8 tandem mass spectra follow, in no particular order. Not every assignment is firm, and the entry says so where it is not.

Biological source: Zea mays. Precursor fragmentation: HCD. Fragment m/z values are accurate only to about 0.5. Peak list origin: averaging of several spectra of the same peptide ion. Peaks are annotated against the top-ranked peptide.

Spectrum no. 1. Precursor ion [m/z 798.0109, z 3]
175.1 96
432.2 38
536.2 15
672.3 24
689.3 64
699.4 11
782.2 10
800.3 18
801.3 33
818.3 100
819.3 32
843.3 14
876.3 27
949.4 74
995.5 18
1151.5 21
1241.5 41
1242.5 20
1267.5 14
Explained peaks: 175.1 y1 +R, 432.2 y3 +QE, 689.3 y5 +QE, 818.3 y6 +E, 949.4 y7 +M, 1151.5 y8 +W[Oxidation], 699.4 y10^2 +MD, 536.2 b5, 995.5 b10, 1241.5 b12 +MD, 672.3 y5-NH3, 800.3 y6-H2O, 801.3 y6-NH3, 876.3 b9-H2O, 843.3 b15-H2O^2, 819.3 y6 iso1, 1242.5 b12 iso1
Possible identities:
1. IGEVHEGTATMDW[Oxidation]MEQEQER: 80%
2. IGEVHEGTATM[Oxidation]DWMEQEQER: 10%
3. something else: 10%
The peaks do not settle the modification site.

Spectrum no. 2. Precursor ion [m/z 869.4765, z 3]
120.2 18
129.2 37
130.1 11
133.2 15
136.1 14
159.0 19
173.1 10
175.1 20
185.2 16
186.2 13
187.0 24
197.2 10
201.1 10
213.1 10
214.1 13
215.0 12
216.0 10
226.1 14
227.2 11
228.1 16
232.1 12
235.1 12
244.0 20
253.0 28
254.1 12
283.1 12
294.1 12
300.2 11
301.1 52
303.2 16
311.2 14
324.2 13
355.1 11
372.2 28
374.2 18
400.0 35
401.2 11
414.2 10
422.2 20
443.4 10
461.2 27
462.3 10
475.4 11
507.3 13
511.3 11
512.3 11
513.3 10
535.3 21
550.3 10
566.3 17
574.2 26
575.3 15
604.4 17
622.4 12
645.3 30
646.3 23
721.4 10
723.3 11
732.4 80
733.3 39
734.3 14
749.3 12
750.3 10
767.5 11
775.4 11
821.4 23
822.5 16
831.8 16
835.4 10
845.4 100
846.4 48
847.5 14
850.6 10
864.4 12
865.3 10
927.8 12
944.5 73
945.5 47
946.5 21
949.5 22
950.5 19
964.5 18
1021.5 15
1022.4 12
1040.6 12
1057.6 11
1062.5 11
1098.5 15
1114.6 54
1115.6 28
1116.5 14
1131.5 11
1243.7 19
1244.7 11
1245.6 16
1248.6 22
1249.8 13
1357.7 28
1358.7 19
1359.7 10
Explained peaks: 175.1 y1 +R, 232.1 y2 +G, 303.2 y3 +A, 374.2 y4 +A, 461.2 y5 +S, 574.2 y6 +L, 645.3 y7 +A, 732.4 y8 +S, 845.4 y9 +I, 944.5 y10 +V, 1057.6 y11 +L, 1114.6 y12 +G, 1243.7 y13 +E, 622.4 y13^2, 187.0 b2 +GE, 301.1 b3 +N, 400.0 b4 +V, 821.4 b8, 949.5 b9 +Q, 475.4 b9^2, 1062.5 b10 +L, 1248.6 b12 +SV, 775.4 b15^2 +N[Deamidated]EG, 214.1 y2-H2O, 283.1 b3-H2O, 159.0 a2, 372.2 a4, 401.2 b4 iso1, 462.3 y5 iso1, 733.3 y8 iso1, 846.4 y9 iso1, 945.5 y10 iso1, 1115.6 y12 iso1, 1244.7 y13 iso1, 1249.8 b12 iso1
Possible identities:
1. GENVKPPVQLSVN[Deamidated]EGLVISALSAAGR: 98%
Chemical formula: C113H192N32O38 | Theoretical neutral mass: 2605.4075 Da | Residues the ladder does not order: G1-E2, K5-V8, S11-V12

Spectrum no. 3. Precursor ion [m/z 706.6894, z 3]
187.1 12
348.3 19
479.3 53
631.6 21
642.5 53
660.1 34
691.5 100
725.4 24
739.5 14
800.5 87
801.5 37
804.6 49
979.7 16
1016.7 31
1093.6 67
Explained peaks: 691.5 y6, 804.6 y7 +I, 1093.6 y10 +DSS, 660.1 y12^2 +PQ, 479.3 b4, 642.5 b5 +Y, 800.5 b7 +TG, 348.3 b3-H2O, 725.4 b6-H2O, 801.5 b7 iso1
Possible identities:
1. IDHIYTGPQDSSIVDAMKK: 90%
Chemical formula: C92H148N24O31S | Theoretical neutral mass: 2117.0463 Da | Residues the ladder does not order: I1-I4, T6-G7, P8-Q9, D10-S12, V14-K19

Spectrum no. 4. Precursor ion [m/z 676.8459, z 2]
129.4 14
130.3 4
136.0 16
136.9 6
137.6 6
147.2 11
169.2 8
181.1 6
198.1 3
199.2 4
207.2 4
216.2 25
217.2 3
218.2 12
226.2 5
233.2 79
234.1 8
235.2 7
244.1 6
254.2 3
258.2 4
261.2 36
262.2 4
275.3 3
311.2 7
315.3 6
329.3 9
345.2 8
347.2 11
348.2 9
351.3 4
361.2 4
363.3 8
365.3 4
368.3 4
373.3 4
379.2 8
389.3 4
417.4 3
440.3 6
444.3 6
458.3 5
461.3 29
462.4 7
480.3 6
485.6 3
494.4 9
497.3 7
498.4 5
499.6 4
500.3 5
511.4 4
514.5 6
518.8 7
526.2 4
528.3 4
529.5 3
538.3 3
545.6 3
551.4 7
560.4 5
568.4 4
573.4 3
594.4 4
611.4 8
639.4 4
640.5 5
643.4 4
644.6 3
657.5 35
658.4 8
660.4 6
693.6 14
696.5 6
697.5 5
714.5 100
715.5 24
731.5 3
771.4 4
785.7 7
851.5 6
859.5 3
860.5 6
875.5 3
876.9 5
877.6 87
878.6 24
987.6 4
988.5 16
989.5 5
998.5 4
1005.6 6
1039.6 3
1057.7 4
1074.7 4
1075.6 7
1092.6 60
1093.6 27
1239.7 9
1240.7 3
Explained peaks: 147.2 y1 +K, 218.2 y2 +A, 347.2 y3 +E, 461.3 y4 +N, 560.4 y5 +V, 657.5 y6 +P, 714.5 y7 +G, 877.6 y8 +Y, 1005.6 y9 +Q, 1092.6 y10 +S, 1239.7 y11 +F, 261.2 b2 +IF, 348.2 b3 +S, 444.3 y4-NH3, 640.5 y6-NH3, 859.5 y8-H2O, 860.5 y8-NH3, 987.6 y9-H2O, 494.4 y9-H2O^2, 1074.7 y10-H2O, 1075.6 y10-NH3, 458.3 b4-H2O, 875.5 b8-NH3, 233.2 a2, 329.3 y3-H2O or y6^2, 988.5 b9-H2O or y9-NH3, 136.0 imm(Y), 462.4 y4 iso1, 658.4 y6 iso1, 715.5 y7 iso1, 878.6 y8 iso1, 1093.6 y10 iso1, 1240.7 y11 iso1
Possible identities:
1. IFSQYGPVNEAK: 99%
Chemical formula: C62H93N15O19 | Theoretical neutral mass: 1351.6772 Da | Residues the ladder does not order: none

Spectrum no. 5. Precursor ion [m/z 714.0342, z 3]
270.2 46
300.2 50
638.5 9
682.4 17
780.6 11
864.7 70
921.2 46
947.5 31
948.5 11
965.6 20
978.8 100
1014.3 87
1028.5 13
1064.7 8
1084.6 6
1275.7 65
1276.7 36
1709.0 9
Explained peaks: 1064.7 y10, 1275.7 y12 +PN, 638.5 y12^2, 921.2 y17^2, 978.8 y18^2 +D, 1014.3 y19^2 +A, 300.2 b3 +IAD, 682.4 b13^2, 864.7 y16^2 or y8
Possible identities:
1. IADLNSNHPNISSTTVLDTK: 90%
Chemical formula: C90H150N26O34 | Theoretical neutral mass: 2139.0808 Da | Residues the ladder does not order: L4-H8, P9-N10, I11-S13, T14-K20

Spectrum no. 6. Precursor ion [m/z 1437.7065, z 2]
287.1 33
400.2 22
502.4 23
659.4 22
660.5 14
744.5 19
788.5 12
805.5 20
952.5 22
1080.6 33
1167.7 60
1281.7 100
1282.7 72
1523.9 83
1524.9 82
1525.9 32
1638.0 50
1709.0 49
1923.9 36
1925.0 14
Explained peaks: 1080.6 y9, 1281.7 y11 +NS, 1523.9 y13 +EL, 952.5 b8, 659.4 b6-NH3, 1167.7 y10 or b10, 1282.7 y11 iso1, 1524.9 y13 iso1
Possible identities:
1. FSQAIELYSQAIELNSSNAVYWANR: 60%
2. something else: 40%

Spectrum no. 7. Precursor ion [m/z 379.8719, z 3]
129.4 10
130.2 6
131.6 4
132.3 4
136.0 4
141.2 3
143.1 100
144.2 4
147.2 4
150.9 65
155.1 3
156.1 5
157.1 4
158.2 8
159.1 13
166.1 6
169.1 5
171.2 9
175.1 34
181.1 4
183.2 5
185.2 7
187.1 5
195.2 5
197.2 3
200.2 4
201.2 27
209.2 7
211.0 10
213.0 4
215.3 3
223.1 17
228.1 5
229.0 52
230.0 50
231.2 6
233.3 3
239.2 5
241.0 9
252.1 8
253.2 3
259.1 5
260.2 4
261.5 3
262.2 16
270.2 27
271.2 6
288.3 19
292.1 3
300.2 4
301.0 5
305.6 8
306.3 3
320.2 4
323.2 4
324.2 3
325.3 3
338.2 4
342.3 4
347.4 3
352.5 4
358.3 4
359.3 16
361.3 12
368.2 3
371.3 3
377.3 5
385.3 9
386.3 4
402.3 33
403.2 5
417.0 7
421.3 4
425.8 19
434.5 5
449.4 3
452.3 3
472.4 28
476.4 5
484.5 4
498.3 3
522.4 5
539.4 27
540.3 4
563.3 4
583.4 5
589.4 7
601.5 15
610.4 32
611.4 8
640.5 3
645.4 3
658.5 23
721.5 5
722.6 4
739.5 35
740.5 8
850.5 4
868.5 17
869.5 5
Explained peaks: 175.1 y1 +R, 288.3 y2 +L, 402.3 y3 +N, 539.4 y4 +H, 610.4 y5 +A, 305.6 y5^2, 739.5 y6 +E, 868.5 y7 +E, 171.2 b2 +GI, 158.2 y1-NH3, 385.3 y3-NH3, 143.1 a2, 270.2 b3 or y2-H2O, 361.3 y9^3 or y6-H2O^2, 425.8 b8^2 or y7-H2O^2, 403.2 y3 iso1, 540.3 y4 iso1, 611.4 y5 iso1, 740.5 y6 iso1, 869.5 y7 iso1
Possible identities:
1. GIVEEAHNLR: 99%
Chemical formula: C48H80N16O16 | Theoretical neutral mass: 1136.5938 Da | Residues the ladder does not order: G1-I2

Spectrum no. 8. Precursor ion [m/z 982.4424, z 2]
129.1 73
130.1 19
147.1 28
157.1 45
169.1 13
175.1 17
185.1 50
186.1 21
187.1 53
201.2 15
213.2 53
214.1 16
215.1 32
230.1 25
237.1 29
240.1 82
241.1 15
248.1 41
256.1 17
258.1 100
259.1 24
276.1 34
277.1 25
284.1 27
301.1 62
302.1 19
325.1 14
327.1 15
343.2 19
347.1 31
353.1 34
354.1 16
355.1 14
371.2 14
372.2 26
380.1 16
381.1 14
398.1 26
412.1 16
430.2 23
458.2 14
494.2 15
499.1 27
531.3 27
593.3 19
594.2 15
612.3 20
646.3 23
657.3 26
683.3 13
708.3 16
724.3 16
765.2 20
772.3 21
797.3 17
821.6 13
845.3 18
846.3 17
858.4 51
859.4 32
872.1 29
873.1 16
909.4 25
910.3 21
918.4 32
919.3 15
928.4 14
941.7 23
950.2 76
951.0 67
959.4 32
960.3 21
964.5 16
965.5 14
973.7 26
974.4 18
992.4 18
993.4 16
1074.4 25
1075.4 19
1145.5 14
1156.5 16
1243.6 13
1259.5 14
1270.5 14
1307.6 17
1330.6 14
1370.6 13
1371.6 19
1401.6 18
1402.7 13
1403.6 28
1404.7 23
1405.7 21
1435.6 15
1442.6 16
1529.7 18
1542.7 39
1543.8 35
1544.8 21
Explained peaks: 147.1 y1 +K, 248.1 y2 +T, 347.1 y3 +V, 494.2 y4 +M[Oxidation], 657.3 y5 +Y, 772.3 y6 +D, 909.4 y7 +H, 1435.6 y11, 797.3 y13^2 +SA, 157.1 b2 +GV, 258.1 b3 +T, 371.2 b4 +L, 458.2 b5 +S, 1307.6 b12, 240.1 b3-H2O, 353.1 b4-H2O, 612.3 b7-H2O, 129.1 a2, 343.2 a4, 430.2 a5, 1442.6 a13, 230.1 a3 or y2-H2O, 973.7 precursor-H2O^2
Possible identities:
1. GVTLSATN[Deamidated]YM[Oxidation]HDYM[Oxidation]VTK: 99%
Chemical formula: C84H130N20O30S2 | Theoretical neutral mass: 1962.8703 Da | Residues the ladder does not order: G1-V2, T7-M10